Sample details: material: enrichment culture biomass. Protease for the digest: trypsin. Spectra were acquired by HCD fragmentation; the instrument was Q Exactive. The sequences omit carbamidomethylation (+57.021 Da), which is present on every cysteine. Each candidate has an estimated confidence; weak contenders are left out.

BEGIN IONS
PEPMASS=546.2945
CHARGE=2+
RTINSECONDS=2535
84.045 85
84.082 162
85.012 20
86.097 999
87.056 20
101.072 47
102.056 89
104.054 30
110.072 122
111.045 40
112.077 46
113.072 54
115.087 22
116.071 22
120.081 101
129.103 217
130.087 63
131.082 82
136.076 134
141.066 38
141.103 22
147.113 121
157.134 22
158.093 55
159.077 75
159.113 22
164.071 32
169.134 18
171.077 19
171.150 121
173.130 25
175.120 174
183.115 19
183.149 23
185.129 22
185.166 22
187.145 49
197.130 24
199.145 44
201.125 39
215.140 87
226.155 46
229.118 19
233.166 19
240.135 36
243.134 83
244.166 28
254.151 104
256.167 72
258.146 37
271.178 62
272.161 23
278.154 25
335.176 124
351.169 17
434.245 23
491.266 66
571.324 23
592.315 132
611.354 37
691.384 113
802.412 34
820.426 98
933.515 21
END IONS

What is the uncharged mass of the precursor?
1090.574 Da = 2 × (m/z − 1.00728).

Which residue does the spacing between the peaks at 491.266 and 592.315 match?
A gap of 101.049 fits threonine (T), residue mass 101.048.

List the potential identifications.
GTIEVTGVGMK, 99%

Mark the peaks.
{"147.113": "y1+", "278.154": "y2+", "335.176": "y3+", "434.245": "y4+", "491.266": "y5+", "592.315": "y6+", "691.384": "y7+", "820.426": "y8+", "933.515": "y9+", "159.077": "b2+", "272.161": "b3+", "129.103": "y1-H2O+", "130.087": "y1-NH3+", "802.412": "y8-H2O+", "141.066": "b2-H2O+", "254.151": "b3-H2O+", "131.082": "a2+", "244.166": "a3+", "173.130": "internal VT-CO", "183.115": "internal VT-H2O", "187.145": "internal TI-CO", "197.130": "internal TI-H2O", "201.125": "internal VT", "215.140": "internal TI", "229.118": "internal EV", "240.135": "internal VTG-H2O", "243.134": "internal IE", "258.146": "internal VTG", "84.045": "imm E-H2O", "84.082": "imm K-NH3", "86.097": "imm L/I", "102.056": "imm E", "104.054": "imm M"}